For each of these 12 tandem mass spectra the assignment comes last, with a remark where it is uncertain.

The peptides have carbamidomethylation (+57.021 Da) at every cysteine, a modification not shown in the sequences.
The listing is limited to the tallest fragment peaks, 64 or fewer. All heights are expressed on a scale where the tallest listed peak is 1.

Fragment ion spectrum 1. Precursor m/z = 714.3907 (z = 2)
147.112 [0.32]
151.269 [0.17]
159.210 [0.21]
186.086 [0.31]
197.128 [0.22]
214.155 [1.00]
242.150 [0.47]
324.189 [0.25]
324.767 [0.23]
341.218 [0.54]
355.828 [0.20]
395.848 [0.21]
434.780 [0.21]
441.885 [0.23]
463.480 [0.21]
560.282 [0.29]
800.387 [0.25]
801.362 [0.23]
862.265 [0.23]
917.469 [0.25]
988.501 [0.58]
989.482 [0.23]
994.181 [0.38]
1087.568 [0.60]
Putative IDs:
1. QLVVAVQGEEEVK (prob. 90%)
Modified residues: none
Share of listed intensity explained: 61%
Species: Caenorhabditis elegans
Fragment ions:
147.112 [0.32] y1
151.269 [0.17] ?
159.210 [0.21] ?
186.086 [0.31] QG internal
197.128 [0.22] ?
214.155 [1.00] a2
242.150 [0.47] b2
324.189 [0.25] b3-NH3
324.767 [0.23] ?
341.218 [0.54] b3
355.828 [0.20] ?
395.848 [0.21] ?
434.780 [0.21] ?
441.885 [0.23] ?
463.480 [0.21] ?
560.282 [0.29] ?
800.387 [0.25] y7-H2O
801.362 [0.23] y7-NH3
862.265 [0.23] ?
917.469 [0.25] y8
988.501 [0.58] y9
989.482 [0.23] ?
994.181 [0.38] ?
1087.568 [0.60] y10

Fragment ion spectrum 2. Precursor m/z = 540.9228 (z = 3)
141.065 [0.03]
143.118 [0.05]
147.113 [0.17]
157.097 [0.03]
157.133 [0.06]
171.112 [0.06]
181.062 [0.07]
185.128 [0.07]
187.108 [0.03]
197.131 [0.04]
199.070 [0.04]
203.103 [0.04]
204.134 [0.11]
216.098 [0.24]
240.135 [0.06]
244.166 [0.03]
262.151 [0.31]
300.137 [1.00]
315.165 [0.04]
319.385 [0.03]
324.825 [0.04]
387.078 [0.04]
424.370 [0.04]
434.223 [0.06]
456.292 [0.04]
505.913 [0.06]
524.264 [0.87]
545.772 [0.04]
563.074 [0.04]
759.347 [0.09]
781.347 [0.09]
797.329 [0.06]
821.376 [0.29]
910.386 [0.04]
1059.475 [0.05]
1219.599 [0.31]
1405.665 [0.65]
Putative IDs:
1. SQADERIVDEMAEK (prob. 90%)
Modified residues: none
Share of listed intensity explained: 32%
Species: Caenorhabditis elegans
Fragment ions:
141.065 [0.03] ?
143.118 [0.05] ?
147.113 [0.17] y1
157.097 [0.03] ?
157.133 [0.06] ?
171.112 [0.06] ?
181.062 [0.07] ?
185.128 [0.07] ?
187.108 [0.03] ?
197.131 [0.04] ?
199.070 [0.04] b2-NH3
203.103 [0.04] ?
204.134 [0.11] ?
216.098 [0.24] b2
240.135 [0.06] ?
244.166 [0.03] ?
262.151 [0.31] ?
300.137 [1.00] ?
315.165 [0.04] ?
319.385 [0.03] ?
324.825 [0.04] ?
387.078 [0.04] ?
424.370 [0.04] ?
434.223 [0.06] ?
456.292 [0.04] ?
505.913 [0.06] ?
524.264 [0.87] ?
545.772 [0.04] ?
563.074 [0.04] ?
759.347 [0.09] ?
781.347 [0.09] ?
797.329 [0.06] ?
821.376 [0.29] y7
910.386 [0.04] ?
1059.475 [0.05] ?
1219.599 [0.31] y10
1405.665 [0.65] y12

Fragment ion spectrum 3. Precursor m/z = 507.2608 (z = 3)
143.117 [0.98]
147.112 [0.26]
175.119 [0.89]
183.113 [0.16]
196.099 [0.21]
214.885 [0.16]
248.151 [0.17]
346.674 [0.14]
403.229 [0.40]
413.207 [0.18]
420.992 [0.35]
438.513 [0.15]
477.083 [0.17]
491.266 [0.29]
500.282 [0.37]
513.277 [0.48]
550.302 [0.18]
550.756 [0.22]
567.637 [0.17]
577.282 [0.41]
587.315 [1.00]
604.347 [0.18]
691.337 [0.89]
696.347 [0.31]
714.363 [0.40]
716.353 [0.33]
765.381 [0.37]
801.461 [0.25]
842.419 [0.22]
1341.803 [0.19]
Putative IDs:
1. RCFLNLESPIDR (prob. 99%)
Modified residues: only the fixed ones
Share of listed intensity explained: 39%
Species: Caenorhabditis elegans
Fragment ions:
143.117 [0.98] ?
147.112 [0.26] ?
175.119 [0.89] y1
183.113 [0.16] ?
196.099 [0.21] ?
214.885 [0.16] ?
248.151 [0.17] ?
346.674 [0.14] ?
403.229 [0.40] y3
413.207 [0.18] ?
420.992 [0.35] ?
438.513 [0.15] ?
477.083 [0.17] ?
491.266 [0.29] ?
500.282 [0.37] y4
513.277 [0.48] ?
550.302 [0.18] ?
550.756 [0.22] b9-NH3^2
567.637 [0.17] ?
577.282 [0.41] ?
587.315 [1.00] y5
604.347 [0.18] ?
691.337 [0.89] b5
696.347 [0.31] ?
714.363 [0.40] ?
716.353 [0.33] y6
765.381 [0.37] ?
801.461 [0.25] ?
842.419 [0.22] ?
1341.803 [0.19] ?

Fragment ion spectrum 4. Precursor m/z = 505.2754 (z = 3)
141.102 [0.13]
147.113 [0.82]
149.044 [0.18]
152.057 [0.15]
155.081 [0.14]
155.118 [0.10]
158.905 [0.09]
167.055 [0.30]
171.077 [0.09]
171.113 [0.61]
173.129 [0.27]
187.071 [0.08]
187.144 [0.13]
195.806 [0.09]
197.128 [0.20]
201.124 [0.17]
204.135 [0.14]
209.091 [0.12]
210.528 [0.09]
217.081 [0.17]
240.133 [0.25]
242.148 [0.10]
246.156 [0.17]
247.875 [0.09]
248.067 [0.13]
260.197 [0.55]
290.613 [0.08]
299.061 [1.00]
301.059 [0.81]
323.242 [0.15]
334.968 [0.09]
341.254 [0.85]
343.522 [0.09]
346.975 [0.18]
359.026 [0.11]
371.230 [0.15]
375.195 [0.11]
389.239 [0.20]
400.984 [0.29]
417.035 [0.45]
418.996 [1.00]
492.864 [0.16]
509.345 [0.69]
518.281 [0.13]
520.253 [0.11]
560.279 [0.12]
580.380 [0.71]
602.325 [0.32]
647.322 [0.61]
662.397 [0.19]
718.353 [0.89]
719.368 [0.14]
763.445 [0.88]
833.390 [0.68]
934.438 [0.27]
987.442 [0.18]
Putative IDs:
1. KLVPAATDAEEELK (prob. 99%)
Modified residues: none
Share of listed intensity explained: 41%
Species: Caenorhabditis elegans
Fragment ions:
141.102 [0.13] ?
147.113 [0.82] y1
149.044 [0.18] ?
152.057 [0.15] ?
155.081 [0.14] ?
155.118 [0.10] ?
158.905 [0.09] ?
167.055 [0.30] ?
171.077 [0.09] ?
171.113 [0.61] ?
173.129 [0.27] ?
187.071 [0.08] ?
187.144 [0.13] ?
195.806 [0.09] ?
197.128 [0.20] ?
201.124 [0.17] ?
204.135 [0.14] ?
209.091 [0.12] ?
210.528 [0.09] ?
217.081 [0.17] ?
240.133 [0.25] PAA internal
242.148 [0.10] ?
246.156 [0.17] ?
247.875 [0.09] ?
248.067 [0.13] ?
260.197 [0.55] y2
290.613 [0.08] ?
299.061 [1.00] ?
301.059 [0.81] ?
323.242 [0.15] b3-H2O
334.968 [0.09] ?
341.254 [0.85] b3
343.522 [0.09] ?
346.975 [0.18] ?
359.026 [0.11] ?
371.230 [0.15] y3-H2O
375.195 [0.11] ?
389.239 [0.20] y3
400.984 [0.29] ?
417.035 [0.45] ?
418.996 [1.00] ?
492.864 [0.16] ?
509.345 [0.69] b5
518.281 [0.13] y4
520.253 [0.11] ?
560.279 [0.12] ?
580.380 [0.71] b6
602.325 [0.32] ?
647.322 [0.61] y5
662.397 [0.19] ?
718.353 [0.89] y6
719.368 [0.14] ?
763.445 [0.88] ?
833.390 [0.68] y7
934.438 [0.27] y8
987.442 [0.18] ?

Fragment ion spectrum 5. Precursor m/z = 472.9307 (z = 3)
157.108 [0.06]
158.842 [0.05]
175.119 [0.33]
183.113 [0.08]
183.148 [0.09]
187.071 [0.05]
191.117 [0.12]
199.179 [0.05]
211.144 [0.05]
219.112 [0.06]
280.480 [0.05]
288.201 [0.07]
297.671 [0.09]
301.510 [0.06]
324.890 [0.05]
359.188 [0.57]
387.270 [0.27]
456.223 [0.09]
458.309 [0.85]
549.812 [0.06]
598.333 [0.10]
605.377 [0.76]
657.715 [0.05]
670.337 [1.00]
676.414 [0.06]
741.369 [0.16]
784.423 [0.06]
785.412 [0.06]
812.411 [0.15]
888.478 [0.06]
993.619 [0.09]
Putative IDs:
1. RMAPVDAAFAVLR (prob. 99%)
Modified residues: none
Share of listed intensity explained: 80%
Species: Caenorhabditis elegans
Fragment ions:
157.108 [0.06] y1-H2O
158.842 [0.05] ?
175.119 [0.33] y1
183.113 [0.08] ?
183.148 [0.09] ?
187.071 [0.05] DA internal
191.117 [0.12] AF-CO internal
199.179 [0.05] ?
211.144 [0.05] ?
219.112 [0.06] AF internal
280.480 [0.05] ?
288.201 [0.07] y2
297.671 [0.09] ?
301.510 [0.06] ?
324.890 [0.05] ?
359.188 [0.57] b3
387.270 [0.27] y3
456.223 [0.09] ?
458.309 [0.85] y4
549.812 [0.06] ?
598.333 [0.10] ?
605.377 [0.76] y5
657.715 [0.05] ?
670.337 [1.00] b6
676.414 [0.06] y6
741.369 [0.16] b7
784.423 [0.06] ?
785.412 [0.06] ?
812.411 [0.15] b8
888.478 [0.06] ?
993.619 [0.09] ?

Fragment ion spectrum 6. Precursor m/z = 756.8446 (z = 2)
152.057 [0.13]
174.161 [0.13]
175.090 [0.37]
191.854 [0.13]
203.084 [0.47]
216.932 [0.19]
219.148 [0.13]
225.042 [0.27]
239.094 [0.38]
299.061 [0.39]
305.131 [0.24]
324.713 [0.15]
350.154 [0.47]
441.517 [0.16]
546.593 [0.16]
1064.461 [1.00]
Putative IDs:
1. AMFVTNCQLDGEK (prob. 90%)
Modified residues: only the fixed ones
Share of listed intensity explained: 48%
Species: Caenorhabditis elegans
Fragment ions:
152.057 [0.13] ?
174.161 [0.13] ?
175.090 [0.37] a2
191.854 [0.13] ?
203.084 [0.47] b2
216.932 [0.19] ?
219.148 [0.13] ?
225.042 [0.27] ?
239.094 [0.38] ?
299.061 [0.39] ?
305.131 [0.24] ?
324.713 [0.15] ?
350.154 [0.47] b3
441.517 [0.16] ?
546.593 [0.16] ?
1064.461 [1.00] y9

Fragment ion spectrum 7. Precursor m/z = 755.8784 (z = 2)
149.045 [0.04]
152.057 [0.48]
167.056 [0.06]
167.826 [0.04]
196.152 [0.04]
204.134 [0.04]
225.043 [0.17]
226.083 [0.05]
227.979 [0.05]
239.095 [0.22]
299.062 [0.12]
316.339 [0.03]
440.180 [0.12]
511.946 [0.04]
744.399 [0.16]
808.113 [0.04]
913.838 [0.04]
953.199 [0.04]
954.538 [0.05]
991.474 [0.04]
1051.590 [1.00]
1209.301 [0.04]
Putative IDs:
1. ENESPPLPSNSIAR (prob. 60%)
Fragment ions:
149.045 [0.04] ?
152.057 [0.48] ?
167.056 [0.06] ?
167.826 [0.04] ?
196.152 [0.04] ?
204.134 [0.04] ?
225.043 [0.17] ?
226.083 [0.05] b2-H2O
227.979 [0.05] ?
239.095 [0.22] ?
299.062 [0.12] ?
316.339 [0.03] ?
440.180 [0.12] ?
511.946 [0.04] ?
744.399 [0.16] y7
808.113 [0.04] ?
913.838 [0.04] ?
953.199 [0.04] ?
954.538 [0.05] y9
991.474 [0.04] ?
1051.590 [1.00] y10
1209.301 [0.04] ?

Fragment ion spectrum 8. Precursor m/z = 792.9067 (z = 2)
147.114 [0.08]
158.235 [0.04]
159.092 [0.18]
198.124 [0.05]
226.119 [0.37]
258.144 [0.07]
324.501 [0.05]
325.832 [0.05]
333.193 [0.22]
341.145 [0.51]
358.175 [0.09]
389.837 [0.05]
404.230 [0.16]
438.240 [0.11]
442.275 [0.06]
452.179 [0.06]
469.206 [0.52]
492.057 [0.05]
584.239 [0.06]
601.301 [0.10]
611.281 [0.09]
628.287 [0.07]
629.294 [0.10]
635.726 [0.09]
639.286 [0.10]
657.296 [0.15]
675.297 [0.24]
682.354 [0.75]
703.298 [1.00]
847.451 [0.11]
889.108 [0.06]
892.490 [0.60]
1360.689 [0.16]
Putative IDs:
1. [Gln->pyro-Glu]-QLPQDQPLPFYQK (prob. 90%)
Modified residues: cyclisation to pyroglutamate on the N-terminus
Share of listed intensity explained: 44%
Species: Caenorhabditis elegans
Fragment ions:
147.114 [0.08] y1
158.235 [0.04] ?
159.092 [0.18] ?
198.124 [0.05] ?
226.119 [0.37] ?
258.144 [0.07] y2-NH3
324.501 [0.05] ?
325.832 [0.05] ?
333.193 [0.22] ?
341.145 [0.51] PQD internal
358.175 [0.09] ?
389.837 [0.05] ?
404.230 [0.16] ?
438.240 [0.11] y3
442.275 [0.06] ?
452.179 [0.06] ?
469.206 [0.52] PQDQ internal
492.057 [0.05] ?
584.239 [0.06] ?
601.301 [0.10] ?
611.281 [0.09] ?
628.287 [0.07] ?
629.294 [0.10] ?
635.726 [0.09] ?
639.286 [0.10] ?
657.296 [0.15] ?
675.297 [0.24] ?
682.354 [0.75] y5
703.298 [1.00] ?
847.451 [0.11] ?
889.108 [0.06] ?
892.490 [0.60] y7
1360.689 [0.16] y11

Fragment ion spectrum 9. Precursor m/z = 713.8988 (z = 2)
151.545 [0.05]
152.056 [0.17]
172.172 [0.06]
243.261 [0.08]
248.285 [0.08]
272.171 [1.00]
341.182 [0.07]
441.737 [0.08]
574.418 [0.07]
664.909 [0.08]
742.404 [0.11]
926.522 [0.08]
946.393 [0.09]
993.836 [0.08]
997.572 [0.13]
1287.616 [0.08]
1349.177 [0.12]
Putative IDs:
1. SASLAAALLELDPR (prob. 90%)
Modified residues: none
Share of listed intensity explained: 57%
Species: Caenorhabditis elegans
Fragment ions:
151.545 [0.05] ?
152.056 [0.17] ?
172.172 [0.06] ?
243.261 [0.08] ?
248.285 [0.08] ?
272.171 [1.00] y2
341.182 [0.07] b4-H2O
441.737 [0.08] ?
574.418 [0.07] ?
664.909 [0.08] ?
742.404 [0.11] y6
926.522 [0.08] y8
946.393 [0.09] ?
993.836 [0.08] ?
997.572 [0.13] y9
1287.616 [0.08] ?
1349.177 [0.12] ?

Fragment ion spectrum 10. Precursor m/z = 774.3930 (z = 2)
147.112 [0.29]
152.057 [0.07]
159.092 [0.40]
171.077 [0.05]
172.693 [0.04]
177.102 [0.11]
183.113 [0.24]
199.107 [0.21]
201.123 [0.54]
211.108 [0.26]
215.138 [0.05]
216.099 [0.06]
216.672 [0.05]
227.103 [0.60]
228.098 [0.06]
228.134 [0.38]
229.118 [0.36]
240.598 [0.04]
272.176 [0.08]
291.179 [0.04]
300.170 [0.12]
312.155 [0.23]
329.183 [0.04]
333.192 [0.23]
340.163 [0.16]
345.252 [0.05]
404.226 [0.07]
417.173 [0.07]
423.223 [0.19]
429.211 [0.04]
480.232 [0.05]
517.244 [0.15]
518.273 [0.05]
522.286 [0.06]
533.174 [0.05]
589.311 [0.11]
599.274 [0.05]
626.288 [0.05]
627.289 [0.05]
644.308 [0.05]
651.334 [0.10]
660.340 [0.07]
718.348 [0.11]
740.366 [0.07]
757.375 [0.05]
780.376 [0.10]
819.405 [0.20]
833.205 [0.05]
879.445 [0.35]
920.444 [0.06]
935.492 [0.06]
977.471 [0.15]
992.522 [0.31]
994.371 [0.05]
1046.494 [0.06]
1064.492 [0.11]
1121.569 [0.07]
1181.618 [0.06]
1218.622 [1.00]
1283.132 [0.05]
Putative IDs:
1. EVTPEIVEEVFEK (prob. 99%)
Modified residues: none
Share of listed intensity explained: 53%
Species: Caenorhabditis elegans
Fragment ions:
147.112 [0.29] y1
152.057 [0.07] ?
159.092 [0.40] ?
171.077 [0.05] ?
172.693 [0.04] ?
177.102 [0.11] ?
183.113 [0.24] ?
199.107 [0.21] TP internal
201.123 [0.54] a2
211.108 [0.26] b2-H2O
215.138 [0.05] ?
216.099 [0.06] ?
216.672 [0.05] ?
227.103 [0.60] PE internal
228.098 [0.06] ?
228.134 [0.38] ?
229.118 [0.36] b2
240.598 [0.04] ?
272.176 [0.08] ?
291.179 [0.04] ?
300.170 [0.12] ?
312.155 [0.23] b3-H2O
329.183 [0.04] ?
333.192 [0.23] ?
340.163 [0.16] ?
345.252 [0.05] ?
404.226 [0.07] ?
417.173 [0.07] ?
423.223 [0.19] y3
429.211 [0.04] ?
480.232 [0.05] ?
517.244 [0.15] ?
518.273 [0.05] ?
522.286 [0.06] y4
533.174 [0.05] ?
589.311 [0.11] ?
599.274 [0.05] ?
626.288 [0.05] ?
627.289 [0.05] ?
644.308 [0.05] ?
651.334 [0.10] y5
660.340 [0.07] y11^2
718.348 [0.11] ?
740.366 [0.07] ?
757.375 [0.05] ?
780.376 [0.10] y6
819.405 [0.20] ?
833.205 [0.05] ?
879.445 [0.35] y7
920.444 [0.06] ?
935.492 [0.06] ?
977.471 [0.15] ?
992.522 [0.31] y8
994.371 [0.05] ?
1046.494 [0.06] ?
1064.492 [0.11] ?
1121.569 [0.07] y9
1181.618 [0.06] ?
1218.622 [1.00] y10
1283.132 [0.05] ?

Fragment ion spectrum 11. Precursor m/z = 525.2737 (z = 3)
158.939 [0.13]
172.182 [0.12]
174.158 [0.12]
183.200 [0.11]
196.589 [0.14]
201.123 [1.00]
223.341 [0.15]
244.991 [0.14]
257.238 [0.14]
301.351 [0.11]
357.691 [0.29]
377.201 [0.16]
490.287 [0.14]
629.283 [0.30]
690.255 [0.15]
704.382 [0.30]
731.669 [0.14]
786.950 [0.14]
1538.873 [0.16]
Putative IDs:
1. DLERDLQDVITEK (prob. 90%)
Modified residues: none
Share of listed intensity explained: 48%
Species: Caenorhabditis elegans
Fragment ions:
158.939 [0.13] ?
172.182 [0.12] ?
174.158 [0.12] ?
183.200 [0.11] ?
196.589 [0.14] ?
201.123 [1.00] a2
223.341 [0.15] ?
244.991 [0.14] ?
257.238 [0.14] ?
301.351 [0.11] ?
357.691 [0.29] ?
377.201 [0.16] y3
490.287 [0.14] y4
629.283 [0.30] b5
690.255 [0.15] ?
704.382 [0.30] y6
731.669 [0.14] ?
786.950 [0.14] ?
1538.873 [0.16] ?

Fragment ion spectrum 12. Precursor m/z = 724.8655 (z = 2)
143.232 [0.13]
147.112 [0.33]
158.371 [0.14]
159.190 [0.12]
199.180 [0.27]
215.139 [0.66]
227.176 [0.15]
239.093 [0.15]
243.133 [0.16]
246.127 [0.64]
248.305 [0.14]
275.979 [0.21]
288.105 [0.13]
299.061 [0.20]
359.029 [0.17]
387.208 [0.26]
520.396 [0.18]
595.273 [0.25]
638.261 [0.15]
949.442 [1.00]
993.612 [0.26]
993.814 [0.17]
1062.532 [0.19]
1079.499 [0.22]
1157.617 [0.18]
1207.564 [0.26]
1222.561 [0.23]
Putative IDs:
1. LLCLDATNCQLK (prob. 90%)
Modified residues: only the fixed ones
Share of listed intensity explained: 35%
Species: Caenorhabditis elegans
Fragment ions:
143.232 [0.13] ?
147.112 [0.33] y1
158.371 [0.14] ?
159.190 [0.12] ?
199.180 [0.27] a2
215.139 [0.66] ?
227.176 [0.15] b2
239.093 [0.15] ?
243.133 [0.16] ?
246.127 [0.64] ?
248.305 [0.14] ?
275.979 [0.21] ?
288.105 [0.13] ?
299.061 [0.20] ?
359.029 [0.17] ?
387.208 [0.26] b3
520.396 [0.18] ?
595.273 [0.25] ?
638.261 [0.15] ?
949.442 [1.00] y8
993.612 [0.26] ?
993.814 [0.17] ?
1062.532 [0.19] y9
1079.499 [0.22] ?
1157.617 [0.18] ?
1207.564 [0.26] ?
1222.561 [0.23] y10

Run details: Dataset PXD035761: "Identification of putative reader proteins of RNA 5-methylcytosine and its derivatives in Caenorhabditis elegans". The sample was taken from Caenorhabditis elegans. The digesting enzyme was trypsin. Measurements were performed with Q Exactive as the instrument. The software merged each recognised isotope cluster into one peak at charge 1.